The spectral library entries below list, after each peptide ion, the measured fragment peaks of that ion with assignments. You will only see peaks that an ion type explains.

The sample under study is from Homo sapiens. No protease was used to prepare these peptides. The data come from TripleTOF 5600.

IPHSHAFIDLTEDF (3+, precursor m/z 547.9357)
110.07: 4% [imm(H)]
120.08: 51% [imm(F)]
166.09: 46% [y1+]
263.10: 5% [y2-H2O+]
281.11: 47% [y2+]
296.13: 5% [int(SHA)]
330.19: 4% [b3-H2O+]
346.12: 14% [int(TED)]
348.20: 4% [b3+]
376.18: 3% [int(FID)]
392.14: 4% [y3-H2O+]
410.15: 4% [y3+]
459.21: 8% [int(PHSH)]
469.25: 5% [int(HAFI)]
566.30: 19% [b10++]
643.33: 9% [b6+]
677.31: 7% [int(PHSHAF)]
681.35: 9% [b12++]
772.37: 3% [b7-H2O+]
790.40: 22% [b7+]
875.48: 4% [a8+]
903.47: 23% [b8+]
1018.52: 5% [b9+]
1131.59: 14% [b10+]
1232.63: 28% [b11+]
1343.66: 28% [b12-H2O+]
1361.65: 27% [b12+]
1458.67: 5% [b13-H2O+]
1476.70: 100% [b13+]
1641.77: 9% [prec+]
Confidence: 0.99

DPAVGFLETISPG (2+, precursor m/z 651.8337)
173.09: 100% [y2+]
205.10: 9% [int(GF)]
213.09: 24% [b2+]
260.12: 58% [y3+]
284.12: 80% [b3+]
355.19: 22% [y4-H2O+]
383.20: 30% [b4+]
440.21: 30% [b5+]
587.28: 71% [b6+]
672.37: 10% [a7+]
700.36: 79% [b7+]
829.40: 31% [b8+]
912.44: 69% [b9-H2O+]
930.45: 56% [b9+]
1025.53: 42% [b10-H2O+]
1043.54: 21% [b10+]
1112.56: 52% [b11-H2O+]
1130.56: 83% [b11+]
Confidence: 0.99

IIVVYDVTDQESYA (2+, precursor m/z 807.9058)
136.07: 100% [imm(Y)]
199.18: 38% [a2+]
227.17: 56% [b2+]
253.12: 40% [y2+]
312.23: 9% [int(IVV)]
326.24: 54% [b3+]
345.14: 11% [int(TDQ)]
373.14: 8% [int(DQE)]
378.17: 13% [int(VYD)]
425.31: 13% [b4+]
588.38: 12% [b5+]
703.40: 14% [b6+]
802.47: 15% [b7+]
903.52: 9% [b8+]
1018.55: 6% [b9+]
1344.67: 11% [b12-H2O+]
Confidence: 0.99

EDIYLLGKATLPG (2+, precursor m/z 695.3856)
136.07: 48% [imm(Y)]
173.09: 100% [y2+]
227.06: 8% [b2-H2O+]
245.07: 42% [b2+]
358.16: 24% [b3+]
503.20: 9% [b4-H2O+]
521.22: 11% [b4+]
616.30: 11% [b5-H2O+]
625.36: 6% [y7-H2O+]
643.38: 15% [y7+]
747.40: 11% [b6+]
756.46: 19% [y8+]
804.41: 8% [b7+]
985.55: 8% [b9-H2O+]
1032.61: 10% [y10+]
1104.59: 16% [b10+]
1199.67: 8% [b11-H2O+]
1217.68: 14% [b11+]
Confidence: 0.99